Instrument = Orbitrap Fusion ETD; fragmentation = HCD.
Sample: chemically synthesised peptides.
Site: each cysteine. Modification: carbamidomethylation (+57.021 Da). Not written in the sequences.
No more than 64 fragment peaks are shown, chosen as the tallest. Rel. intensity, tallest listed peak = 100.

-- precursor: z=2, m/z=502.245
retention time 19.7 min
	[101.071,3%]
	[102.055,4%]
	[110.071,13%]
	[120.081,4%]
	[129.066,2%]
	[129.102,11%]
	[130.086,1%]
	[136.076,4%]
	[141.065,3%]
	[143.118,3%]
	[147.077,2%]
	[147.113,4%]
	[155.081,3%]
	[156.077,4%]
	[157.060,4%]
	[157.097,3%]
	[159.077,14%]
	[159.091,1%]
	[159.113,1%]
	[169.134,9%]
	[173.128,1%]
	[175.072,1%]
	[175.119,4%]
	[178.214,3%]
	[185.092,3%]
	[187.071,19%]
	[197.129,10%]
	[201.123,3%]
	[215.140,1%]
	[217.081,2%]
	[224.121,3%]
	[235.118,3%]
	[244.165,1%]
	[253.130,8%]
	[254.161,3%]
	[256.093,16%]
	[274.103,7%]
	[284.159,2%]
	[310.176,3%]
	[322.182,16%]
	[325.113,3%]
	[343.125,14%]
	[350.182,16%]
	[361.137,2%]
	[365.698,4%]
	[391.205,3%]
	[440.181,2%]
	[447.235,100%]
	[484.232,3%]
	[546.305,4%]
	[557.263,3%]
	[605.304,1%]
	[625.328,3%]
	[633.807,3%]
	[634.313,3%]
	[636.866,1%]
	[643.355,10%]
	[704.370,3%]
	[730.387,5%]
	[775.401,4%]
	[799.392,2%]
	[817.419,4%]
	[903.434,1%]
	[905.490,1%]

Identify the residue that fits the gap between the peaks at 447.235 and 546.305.
The residue matching the gap of 99.070 is valine (V), residue mass 99.068.

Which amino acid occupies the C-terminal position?
It is histidine (H).

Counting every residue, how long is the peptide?
The peptide is 10 residues long.

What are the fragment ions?
y1	156.08
y2	253.13
y3	350.18
y4	447.24
y5	546.31
y6	643.36
y6++	322.18
y7	730.39
y7++	365.70
y8	817.42
b2	187.07
b3	274.10
b4	361.14
y2-H2O	235.12
b3-H2O	256.09
b4-H2O	343.13
b5-H2O	440.18
a2	159.08
int(SS-CO)	147.08
int(SS-H2O)	157.06
int(SP-CO)	157.10
int(PV-CO)	169.13
int(SS)	175.07
int(SP)	185.09
int(PV)	197.13
int(SPV)	284.16
immonium H	110.07

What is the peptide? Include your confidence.
DASSPVPPPH - 0.99

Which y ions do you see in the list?
y1, y2, y3, y4, y5, y6, y7 and y8.

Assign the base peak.
What appears at m/z 447.235 is y4, namely the last 4 residues (PPPH), charge 1+.

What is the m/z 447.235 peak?
m/z 447.235 = y4; the last 4 residues (PPPH), charge 1+.

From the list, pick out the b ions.
b2, b3 and b4.